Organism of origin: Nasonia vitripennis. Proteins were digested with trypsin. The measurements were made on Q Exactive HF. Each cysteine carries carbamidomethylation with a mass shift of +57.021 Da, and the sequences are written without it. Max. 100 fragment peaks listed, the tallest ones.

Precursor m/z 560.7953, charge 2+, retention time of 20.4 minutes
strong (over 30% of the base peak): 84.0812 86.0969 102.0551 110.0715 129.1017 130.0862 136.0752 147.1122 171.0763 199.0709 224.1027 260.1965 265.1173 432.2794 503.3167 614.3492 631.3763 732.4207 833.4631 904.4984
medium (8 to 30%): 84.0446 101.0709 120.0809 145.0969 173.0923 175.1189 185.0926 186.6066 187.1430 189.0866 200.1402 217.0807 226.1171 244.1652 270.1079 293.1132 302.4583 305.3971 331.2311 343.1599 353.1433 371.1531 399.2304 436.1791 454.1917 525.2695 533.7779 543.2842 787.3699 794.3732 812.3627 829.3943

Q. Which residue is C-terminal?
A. Residue: lysine (K).

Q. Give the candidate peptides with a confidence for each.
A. ESATTQATALK - 99%

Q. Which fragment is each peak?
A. imm E-H2O at 84.04; imm K-NH3 at 84.08; imm L/I at 86.10; imm Q at 101.07; a1 at 102.06; y1-H2O at 129.10; y1-NH3 at 130.09; internal-AT-CO at 145.10; y1 at 147.11; internal-AT at 173.09; a2 at 189.09; b2-H2O at 199.07; b2 at 217.08; y2 at 260.20; b3-H2O at 270.11; y3 at 331.23; b4-H2O at 371.15; y4 at 432.28; y5 at 503.32; y6-NH3 at 614.35; y6 at 631.38; y7 at 732.42; y8 at 833.46; y9 at 904.50